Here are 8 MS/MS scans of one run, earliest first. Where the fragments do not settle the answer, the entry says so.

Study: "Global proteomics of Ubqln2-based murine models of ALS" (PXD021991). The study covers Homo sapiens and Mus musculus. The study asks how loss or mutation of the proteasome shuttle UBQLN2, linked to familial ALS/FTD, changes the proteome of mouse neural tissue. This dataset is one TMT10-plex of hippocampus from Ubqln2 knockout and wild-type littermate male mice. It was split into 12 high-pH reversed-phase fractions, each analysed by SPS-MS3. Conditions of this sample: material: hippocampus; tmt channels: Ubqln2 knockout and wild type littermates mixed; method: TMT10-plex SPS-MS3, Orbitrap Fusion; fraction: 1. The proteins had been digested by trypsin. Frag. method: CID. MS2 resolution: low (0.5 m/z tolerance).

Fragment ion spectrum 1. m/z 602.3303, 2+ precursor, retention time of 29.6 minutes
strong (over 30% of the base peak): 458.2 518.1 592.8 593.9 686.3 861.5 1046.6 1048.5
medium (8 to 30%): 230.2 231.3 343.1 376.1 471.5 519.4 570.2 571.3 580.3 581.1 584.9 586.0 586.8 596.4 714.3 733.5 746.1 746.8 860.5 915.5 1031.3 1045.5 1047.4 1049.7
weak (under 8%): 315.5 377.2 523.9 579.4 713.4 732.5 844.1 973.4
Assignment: (+229.16)-IDLDTGANR
Est. probability: 80%
Precursor neutral mass: 1202.646 Da
Ions assigned: {"y5": 518.1, "b4": 686.3, "precursor-H2O++": 592.8, "b2": 458.2, "y8": 861.5, "b1": 343.1, "b7": 915.5}

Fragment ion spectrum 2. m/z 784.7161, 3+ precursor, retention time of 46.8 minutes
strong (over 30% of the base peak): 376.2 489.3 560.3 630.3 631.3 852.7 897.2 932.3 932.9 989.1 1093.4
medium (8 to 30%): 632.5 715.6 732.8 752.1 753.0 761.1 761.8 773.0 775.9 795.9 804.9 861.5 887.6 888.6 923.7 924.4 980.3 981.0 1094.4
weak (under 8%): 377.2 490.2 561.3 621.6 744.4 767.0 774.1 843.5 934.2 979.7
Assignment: (+229.16)-NDQWESEDSGSSPAGSLK(+229.16)
Est. probability: 75%
Close rivals: (+229.16)-DSSQC(+57.02)NGNPNC(+57.02)GSIAALK(+229.16) selected as M+1, 5%
The evidence is split between these peptides.
Precursor neutral mass: 2351.126 Da
Ions assigned (best match): {"b17++": 989.1, "y1": 376.2, "b16++": 932.3, "y2": 489.3, "y10++": 560.3, "y7 or b15++": 888.6, "b11++": 732.8, "y2 isotope": 490.2, "y1 isotope": 377.2}

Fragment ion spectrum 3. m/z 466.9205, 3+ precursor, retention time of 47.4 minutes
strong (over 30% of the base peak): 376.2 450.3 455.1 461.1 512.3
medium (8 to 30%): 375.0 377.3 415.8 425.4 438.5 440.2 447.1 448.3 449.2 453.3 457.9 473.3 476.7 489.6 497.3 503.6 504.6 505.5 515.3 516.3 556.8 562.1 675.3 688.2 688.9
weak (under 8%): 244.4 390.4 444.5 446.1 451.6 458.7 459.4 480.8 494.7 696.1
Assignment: (+229.16)-YC(+57.02)LDNGAK(+229.16)
Est. probability: 35%
Close rivals: (+229.16)-C(+57.02)DIYQNK(+229.16), 30%
The evidence is split between these peptides.
Precursor neutral mass: 1397.740 Da
Ions assigned (best match): {"precursor-H2O+++": 461.1, "y1": 376.2, "b7++": 512.3, "b6++": 476.7, "y2": 447.1, "y1 isotope": 377.3, "y7-H2O++": 494.7}

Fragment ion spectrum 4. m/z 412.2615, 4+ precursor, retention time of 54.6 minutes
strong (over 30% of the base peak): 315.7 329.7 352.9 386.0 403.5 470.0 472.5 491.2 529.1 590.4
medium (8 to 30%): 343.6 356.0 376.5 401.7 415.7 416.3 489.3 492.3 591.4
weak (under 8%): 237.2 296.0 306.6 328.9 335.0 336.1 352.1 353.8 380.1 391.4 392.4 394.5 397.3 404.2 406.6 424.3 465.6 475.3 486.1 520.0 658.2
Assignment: unknown
Precursor neutral mass: 1645.017 Da

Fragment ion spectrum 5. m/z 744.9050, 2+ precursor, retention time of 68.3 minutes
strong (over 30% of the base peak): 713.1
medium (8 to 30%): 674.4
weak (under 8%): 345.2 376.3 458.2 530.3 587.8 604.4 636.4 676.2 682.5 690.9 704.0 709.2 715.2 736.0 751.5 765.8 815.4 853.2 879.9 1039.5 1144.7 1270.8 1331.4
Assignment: unknown
Precursor neutral mass: 1487.795 Da

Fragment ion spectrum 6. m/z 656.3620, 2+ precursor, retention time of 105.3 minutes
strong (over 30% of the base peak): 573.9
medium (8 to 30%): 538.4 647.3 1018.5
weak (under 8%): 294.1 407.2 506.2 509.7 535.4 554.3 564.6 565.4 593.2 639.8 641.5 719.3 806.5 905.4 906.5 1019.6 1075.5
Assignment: unknown
Precursor neutral mass: 1310.709 Da

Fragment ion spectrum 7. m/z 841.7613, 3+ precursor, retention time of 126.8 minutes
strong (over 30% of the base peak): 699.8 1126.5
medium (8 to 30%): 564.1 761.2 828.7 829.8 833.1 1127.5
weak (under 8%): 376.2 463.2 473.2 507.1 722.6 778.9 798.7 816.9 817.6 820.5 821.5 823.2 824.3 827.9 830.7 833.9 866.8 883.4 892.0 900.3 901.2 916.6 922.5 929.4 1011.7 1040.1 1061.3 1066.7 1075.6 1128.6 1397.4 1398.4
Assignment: (+229.16)-EELPSDLLPPTSSPM(+15.99)PSPMPR
Est. probability: 40%
Close rivals: (+229.16)-EELPSDLLPPTSSPMPSPM(+15.99)PR, 20%
Localization is not certain.
Precursor neutral mass: 2522.262 Da
Ions assigned (best match): {"y13++": 699.8, "b8 or b19++": 1126.5, "b8++": 564.1, "b18++": 1061.3, "b13++": 798.7, "b6": 900.3}

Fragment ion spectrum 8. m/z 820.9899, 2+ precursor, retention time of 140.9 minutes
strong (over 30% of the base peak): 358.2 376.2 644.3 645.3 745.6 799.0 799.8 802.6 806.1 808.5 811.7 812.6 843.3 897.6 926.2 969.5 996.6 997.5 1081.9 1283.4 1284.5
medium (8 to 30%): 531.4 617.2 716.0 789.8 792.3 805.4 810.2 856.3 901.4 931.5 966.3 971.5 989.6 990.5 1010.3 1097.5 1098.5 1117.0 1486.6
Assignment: (+229.16)-QWTPLIILANSR
Est. probability: 45%
Precursor neutral mass: 1639.965 Da
Ions assigned: {"y9": 996.6, "y11": 1283.4, "b1": 358.2, "precursor-H2O++": 811.7, "y3": 376.2, "y11 isotope": 1284.5, "y9 isotope": 997.5, "y10": 1097.5, "a3": 617.2}